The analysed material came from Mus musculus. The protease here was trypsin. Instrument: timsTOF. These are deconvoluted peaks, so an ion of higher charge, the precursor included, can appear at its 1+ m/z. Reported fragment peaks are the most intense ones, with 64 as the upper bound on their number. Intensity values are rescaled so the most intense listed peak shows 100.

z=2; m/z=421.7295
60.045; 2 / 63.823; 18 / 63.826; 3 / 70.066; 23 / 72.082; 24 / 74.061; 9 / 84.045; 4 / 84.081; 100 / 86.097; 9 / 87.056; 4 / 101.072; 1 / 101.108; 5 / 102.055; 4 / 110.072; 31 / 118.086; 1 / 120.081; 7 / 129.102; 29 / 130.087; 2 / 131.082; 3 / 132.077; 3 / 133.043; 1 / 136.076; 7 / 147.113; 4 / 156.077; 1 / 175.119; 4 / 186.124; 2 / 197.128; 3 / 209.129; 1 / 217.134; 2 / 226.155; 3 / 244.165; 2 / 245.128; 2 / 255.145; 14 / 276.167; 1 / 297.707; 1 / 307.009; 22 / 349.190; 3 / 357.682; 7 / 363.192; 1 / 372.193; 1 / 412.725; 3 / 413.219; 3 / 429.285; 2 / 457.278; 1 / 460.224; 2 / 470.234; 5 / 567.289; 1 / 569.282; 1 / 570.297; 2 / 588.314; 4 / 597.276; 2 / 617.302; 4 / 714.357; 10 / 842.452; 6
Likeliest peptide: KPFSQHV
Reliability: fairly confident
Lower-ranked matches: none
Modifications: none
Molecular formula: C39H59N11O10
Theoretical neutral mass: 841.4446 Da
Bond coverage: 5 of 6
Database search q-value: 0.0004
Organism: Mus musculus
Observed mass: 841.444 Da
Peptide ends: one end was not made by the enzyme
Assigned peaks: immonium S (60.045), immonium P (70.066), immonium V (72.082), immonium Q-17 (84.045), immonium K-17 (84.081), immonium Q (101.072), a1 (101.108), immonium H (110.072), y1 (118.086), immonium F (120.081), b2-17 (209.129), b2 (226.155), y2 (255.145), y6^2+ (357.682), b6^2+ (363.192), p-18^2+ (412.725), p-17^2+ (413.219), y4 (470.234), b5 (588.314), int PFSQH (597.276), y5 (617.302), y6 (714.357), p (842.452)